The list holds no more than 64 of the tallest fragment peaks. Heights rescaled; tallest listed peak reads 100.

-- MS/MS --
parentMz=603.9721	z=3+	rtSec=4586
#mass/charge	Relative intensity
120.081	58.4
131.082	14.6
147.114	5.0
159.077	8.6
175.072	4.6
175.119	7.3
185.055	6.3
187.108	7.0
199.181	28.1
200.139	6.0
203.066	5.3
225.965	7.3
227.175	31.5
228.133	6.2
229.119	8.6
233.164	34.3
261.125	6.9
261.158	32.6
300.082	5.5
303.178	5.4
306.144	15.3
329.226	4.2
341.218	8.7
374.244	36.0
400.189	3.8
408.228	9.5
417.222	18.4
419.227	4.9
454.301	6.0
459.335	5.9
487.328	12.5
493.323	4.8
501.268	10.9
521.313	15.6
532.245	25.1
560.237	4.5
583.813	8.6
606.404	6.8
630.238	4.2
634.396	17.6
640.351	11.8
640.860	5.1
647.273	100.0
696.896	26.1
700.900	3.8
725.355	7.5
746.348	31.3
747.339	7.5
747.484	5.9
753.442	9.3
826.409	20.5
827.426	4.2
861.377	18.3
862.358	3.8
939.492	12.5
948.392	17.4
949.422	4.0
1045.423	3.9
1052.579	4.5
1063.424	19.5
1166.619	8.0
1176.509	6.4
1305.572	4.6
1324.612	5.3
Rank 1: ILFIFIDSDVDDNQR (99%)
Elemental formula: C81H124N20O27; Calculated monoisotopic mass: 1808.8945 Da; Error: -0.0 ppm; Intensity explained: 69%; Bond coverage: 13 of 14; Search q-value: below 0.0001; Measured neutral mass: 1808.894 Da; Order taken from the database: none
Annotation: 120.08 Imm-F; 175.07 int(DS-CO); 175.12 y1; 185.06 int(DS-H2O); 199.18 a2; 203.07 int(DS); 227.18 b2; 229.12 int(ID); 233.16 int(LF-CO); 261.16 int(LF); 303.18 y2; 374.24 b3; 400.19 y3-NH3; 408.23 int(FIF); 417.22 y3; 459.34 a4; 487.33 b4; 521.31 int(LFIF); 532.25 y4; 606.40 a5; 630.24 y5-NH3; 634.40 b5; 647.27 y5; 746.35 y6; 747.48 b6; 861.38 y7; 948.39 y8; 1045.42 y9-H2O; 1063.42 y9; 1176.51 y10; 1305.57 y11-H2O
Likely also present: SAFLLLNLLTSHPEQK/3 at m/z 604.34, with 147.11 y1; 159.08 b2; 306.14 b3; 419.23 b4; 501.27 y4; 725.36 y6; 826.41 y7; 939.49 y8; 1052.58 y9; 1166.62 y10

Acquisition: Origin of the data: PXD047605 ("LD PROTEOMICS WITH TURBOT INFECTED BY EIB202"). Sample source (organism): Scophthalmus maximus. Recorded for this sample: material: liver lipid droplets; time: 48 hours post-injection; treatment: PBS injection (control). Protein digestion was performed with trypsin. Run on Q Exactive HF, fragmented with HCD.